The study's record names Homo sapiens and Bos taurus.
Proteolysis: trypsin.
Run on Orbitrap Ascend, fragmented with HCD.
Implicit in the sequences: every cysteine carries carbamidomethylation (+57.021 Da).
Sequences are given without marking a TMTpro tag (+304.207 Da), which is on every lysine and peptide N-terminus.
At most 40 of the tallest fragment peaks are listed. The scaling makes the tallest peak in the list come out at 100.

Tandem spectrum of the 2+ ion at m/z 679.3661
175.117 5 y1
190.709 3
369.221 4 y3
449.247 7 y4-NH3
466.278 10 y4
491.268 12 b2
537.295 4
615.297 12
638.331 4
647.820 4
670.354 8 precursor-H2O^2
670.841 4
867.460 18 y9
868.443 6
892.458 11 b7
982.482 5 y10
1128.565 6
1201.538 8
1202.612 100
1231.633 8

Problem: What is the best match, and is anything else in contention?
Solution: ADGTATAPPPR
Estimated probability: 99%

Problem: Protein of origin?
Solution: E3 ubiquitin-protein ligase HUWE1 (HUWE1, Q7Z6Z7, Homo sapiens), residues 707 to 717.